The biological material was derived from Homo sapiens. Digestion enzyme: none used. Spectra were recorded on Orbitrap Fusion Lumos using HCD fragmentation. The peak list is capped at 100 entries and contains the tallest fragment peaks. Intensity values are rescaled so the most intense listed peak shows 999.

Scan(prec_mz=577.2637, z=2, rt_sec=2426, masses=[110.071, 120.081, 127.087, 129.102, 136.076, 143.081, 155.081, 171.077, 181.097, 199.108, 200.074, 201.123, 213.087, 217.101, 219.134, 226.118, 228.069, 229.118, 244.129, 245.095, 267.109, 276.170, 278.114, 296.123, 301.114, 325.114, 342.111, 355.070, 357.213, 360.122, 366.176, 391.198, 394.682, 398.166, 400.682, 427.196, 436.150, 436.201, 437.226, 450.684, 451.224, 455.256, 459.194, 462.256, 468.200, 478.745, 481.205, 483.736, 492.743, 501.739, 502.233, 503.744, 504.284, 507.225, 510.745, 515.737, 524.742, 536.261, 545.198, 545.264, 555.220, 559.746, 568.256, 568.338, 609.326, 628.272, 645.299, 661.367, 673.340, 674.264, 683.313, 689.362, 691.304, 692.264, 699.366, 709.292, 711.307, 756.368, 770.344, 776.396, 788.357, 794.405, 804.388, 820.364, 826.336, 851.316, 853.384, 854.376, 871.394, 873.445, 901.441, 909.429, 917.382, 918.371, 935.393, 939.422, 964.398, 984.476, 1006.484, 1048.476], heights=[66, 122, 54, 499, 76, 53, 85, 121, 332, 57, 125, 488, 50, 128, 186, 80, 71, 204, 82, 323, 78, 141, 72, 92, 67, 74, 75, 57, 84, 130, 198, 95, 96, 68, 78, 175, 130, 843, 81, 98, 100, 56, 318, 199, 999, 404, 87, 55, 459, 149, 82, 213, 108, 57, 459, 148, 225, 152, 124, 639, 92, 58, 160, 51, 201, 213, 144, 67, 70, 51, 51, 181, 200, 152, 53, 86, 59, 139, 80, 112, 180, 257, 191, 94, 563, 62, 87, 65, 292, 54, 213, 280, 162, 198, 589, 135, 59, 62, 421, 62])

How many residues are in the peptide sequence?
10 residues long.

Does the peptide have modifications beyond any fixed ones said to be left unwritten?
Yes: oxidation on M1.

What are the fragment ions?
- immonium F, 120.081
- b2-CH4SO+, 181.097
- y2-H2O+, 201.123
- a2+, 217.101
- y2+, 219.134
- b2+, 245.095
- b3-CH4SO+, 296.123
- int. DGQ, 301.114
- b3-H2O+, 342.111
- int. KDI, 357.213
- b3+, 360.122
- int. FKD, 391.198
- int. PDGQ, 398.166
- b8-H2O++, 459.194
- y4+, 462.256
- b8++, 468.200
- b5-CH4SO+, 481.205
- y9++, 503.744
- int. FKDI, 504.284
- b9-H2O++, 515.737
- b9++, 524.742
- b5+, 545.198
- precursor-CH4SO++, 545.264
- precursor-H2O++, 568.256
- y5+, 609.326
- b6-CH4SO+, 628.272
- b6-H2O+, 674.264
- b6+, 692.264
- b7-CH4SO+, 756.368
- y7-H2O+, 776.396
- y7+, 794.405
- b7+, 820.364
- b8-CH4SO+, 871.394
- y8+, 909.429
- b8-H2O+, 917.382
- b8-NH3+, 918.371
- b8+, 935.393
- b9-CH4SO+, 984.476
- y9+, 1006.484
- b9+, 1048.476

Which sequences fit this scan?
M[Oxidation]PDGQFKDIS
Estimated probability: 0.99

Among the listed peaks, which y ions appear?
y2, y4, y5, y7, y8 and y9.

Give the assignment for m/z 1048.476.
m/z: 1048.476 | Ion: b9+ | Description: the first 9 residues (MPDGQFKDI), charge 1+

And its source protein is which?
Peroxiredoxin-1 (PRDX1, Q06830), residues 21 to 30.